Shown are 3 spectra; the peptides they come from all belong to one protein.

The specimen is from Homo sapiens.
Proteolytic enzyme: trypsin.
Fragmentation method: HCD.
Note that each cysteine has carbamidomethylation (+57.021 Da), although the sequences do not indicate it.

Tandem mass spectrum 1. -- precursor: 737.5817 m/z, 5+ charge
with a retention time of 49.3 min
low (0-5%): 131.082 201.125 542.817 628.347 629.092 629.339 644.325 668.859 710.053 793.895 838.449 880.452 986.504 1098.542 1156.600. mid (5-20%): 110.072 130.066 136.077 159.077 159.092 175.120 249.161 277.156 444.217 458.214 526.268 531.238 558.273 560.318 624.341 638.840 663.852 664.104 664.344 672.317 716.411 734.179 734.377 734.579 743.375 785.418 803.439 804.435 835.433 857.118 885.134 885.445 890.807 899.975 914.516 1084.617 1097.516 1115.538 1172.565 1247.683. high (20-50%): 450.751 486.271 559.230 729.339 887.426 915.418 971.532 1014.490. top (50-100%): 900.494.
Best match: [Gln->pyro-Glu]-QFYHLGWVTGTGGGISLKHGDEIYIAPSGVQKER (almost certain, 99%)
Ions assigned: 110.07: immonium H, 131.08: internal TG-CO, 136.08: immonium Y, 159.08: internal TG, 159.09: immonium W, 175.12: y(1), 201.13: internal VT, 249.16: internal IY-CO, 277.16: internal IY, 450.75: y(8)++, 458.21: b(7)++, 486.27: y(9)++, 531.24: a(4), 542.82: y(10)++, 558.27: b(9)++, 559.23: b(4), 560.32: y(4), 624.34: y(11)++, 644.33: a(5), 672.32: b(5), 716.41: y(6), 729.34: b(6), 734.18: precursor-NH3^5, 734.38: precursor-NH3^5 M+1, 734.58: precursor-NH3^5 M+2, 785.42: y(22)+++, 803.44: y(7), 804.44: y(23)+++, 857.12: y(25)+++, 887.43: a(7), 890.81: y(26)+++, 900.49: y(8), 915.42: b(7), 971.53: y(9), 1014.49: b(8), 1084.62: y(10), 1115.54: b(9), 1172.57: b(10), 1247.68: y(11)

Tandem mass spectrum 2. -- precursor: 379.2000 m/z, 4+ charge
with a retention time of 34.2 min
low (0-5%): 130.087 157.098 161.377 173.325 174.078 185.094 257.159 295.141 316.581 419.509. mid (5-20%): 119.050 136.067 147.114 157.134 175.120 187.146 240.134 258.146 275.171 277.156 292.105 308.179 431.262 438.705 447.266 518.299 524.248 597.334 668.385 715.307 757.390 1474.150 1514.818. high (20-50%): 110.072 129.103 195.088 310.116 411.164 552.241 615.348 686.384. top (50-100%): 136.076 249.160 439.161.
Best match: HGDEIYIAPSGVQK (almost certain, 99%)
Ions assigned: 110.07: immonium H, 129.10: y(1)-H2O, 130.09: y(1)-NH3, 136.08: immonium Y, 147.11: y(1), 157.10: internal GV, 185.09: internal PS, 195.09: b(2), 249.16: internal IY-CO, 258.15: y(2)-NH3, 275.17: y(2), 277.16: internal IY, 292.11: b(3)-H2O, 308.18: y(6)++, 310.12: b(3), 411.16: a(4), 431.26: y(4), 439.16: b(4), 518.30: y(5), 524.25: a(5), 552.24: b(5), 597.33: y(6)-H2O, 615.35: y(6), 668.39: y(7)-H2O, 686.38: y(7), 715.31: b(6), 757.39: precursor++

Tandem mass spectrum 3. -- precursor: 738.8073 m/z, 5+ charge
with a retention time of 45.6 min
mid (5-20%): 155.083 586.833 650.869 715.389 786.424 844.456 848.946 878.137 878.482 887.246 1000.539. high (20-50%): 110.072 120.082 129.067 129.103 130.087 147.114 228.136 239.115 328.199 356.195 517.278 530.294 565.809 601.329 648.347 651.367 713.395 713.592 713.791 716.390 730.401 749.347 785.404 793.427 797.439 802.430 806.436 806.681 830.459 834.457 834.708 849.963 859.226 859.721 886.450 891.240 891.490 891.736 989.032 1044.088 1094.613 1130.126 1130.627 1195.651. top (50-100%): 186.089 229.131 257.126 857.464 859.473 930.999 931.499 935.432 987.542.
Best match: GAGAVIHTHSKAAVMATLLFPGREFKITHQEMIK (almost certain, 99%)
Ions assigned: 110.07: immonium H, 120.08: immonium F, 129.07: b(2), 129.10: y(1)-H2O, 130.09: y(1)-NH3, 147.11: y(1), 155.08: internal PG, 186.09: b(3), 228.14: internal GAV, 229.13: a(4), 239.12: b(4)-H2O, 257.13: b(4), 328.20: a(5), 356.20: b(5), 530.29: b(11)++, 565.81: b(12)++, 601.33: b(13)++, 648.35: y(5), 650.87: b(14)++, 651.37: b(14)++ M+1, 715.39: internal PGREFK, 716.39: b(15)++, 785.40: y(6), 793.43: b(17)-H2O++, 797.44: y(20)+++, 802.43: b(17)++, 830.46: y(21)+++, 844.46: b(9), 848.95: y(14)-NH3++, 849.96: b(18)-H2O++, 857.46: y(14)++, 886.45: y(7), 931.00: y(15)++, 931.50: y(15)++ M+1, 987.54: y(16)++, 1044.09: y(17)++, 1094.61: y(18)++, 1130.13: y(19)++, 1130.63: b(12), 1195.65: y(20)++

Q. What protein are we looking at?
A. Methylthioribulose-1-phosphate dehydratase (APIP, Q96GX9).

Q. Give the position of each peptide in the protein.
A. QFYHLGWVTGTGGGISLKHGDEIYIAPSGVQKER (34-67), HGDEIYIAPSGVQK (52-65), GAGAVIHTHSKAAVMATLLFPGREFKITHQEMIK (109-142).

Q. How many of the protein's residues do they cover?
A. 28% coverage, from 68 of 242 residues.